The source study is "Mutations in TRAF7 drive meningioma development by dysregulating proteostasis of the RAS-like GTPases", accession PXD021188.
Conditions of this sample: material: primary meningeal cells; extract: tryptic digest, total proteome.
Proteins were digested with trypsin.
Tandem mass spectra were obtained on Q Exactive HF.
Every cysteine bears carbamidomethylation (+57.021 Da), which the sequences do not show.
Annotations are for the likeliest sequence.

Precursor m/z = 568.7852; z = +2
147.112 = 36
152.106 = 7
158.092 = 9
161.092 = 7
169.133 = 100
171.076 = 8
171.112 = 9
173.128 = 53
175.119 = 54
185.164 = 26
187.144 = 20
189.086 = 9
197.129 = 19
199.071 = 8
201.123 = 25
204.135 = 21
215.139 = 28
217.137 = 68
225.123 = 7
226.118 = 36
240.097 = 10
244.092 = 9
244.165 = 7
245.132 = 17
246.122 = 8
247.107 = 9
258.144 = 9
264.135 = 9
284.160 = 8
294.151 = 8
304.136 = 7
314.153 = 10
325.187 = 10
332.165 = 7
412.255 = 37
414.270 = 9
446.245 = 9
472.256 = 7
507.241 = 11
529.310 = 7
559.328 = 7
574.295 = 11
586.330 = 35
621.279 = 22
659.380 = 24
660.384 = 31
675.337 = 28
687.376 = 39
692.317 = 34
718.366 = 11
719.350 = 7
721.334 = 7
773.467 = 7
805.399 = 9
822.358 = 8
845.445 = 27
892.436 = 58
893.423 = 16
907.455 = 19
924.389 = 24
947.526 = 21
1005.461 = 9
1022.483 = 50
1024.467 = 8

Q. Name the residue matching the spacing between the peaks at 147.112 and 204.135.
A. A gap of 57.023 fits glycine (G), residue mass 57.021.

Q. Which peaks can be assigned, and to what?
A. y1+ +K (147.112); y2+ +G (204.135); y5+ +SSE (507.241); y6+ +N (621.279); y7+ +A (692.317); y8+ +L (805.399); y9+ +S (892.436); b2+ +LM (245.132); b3+ +S (332.165); y10-H2O+ (1005.461); b3-H2O+ (314.153); a2+ (217.137)

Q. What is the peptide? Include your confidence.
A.
- LMSLANSSEGK, probability 99%

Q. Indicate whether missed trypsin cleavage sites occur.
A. No, none.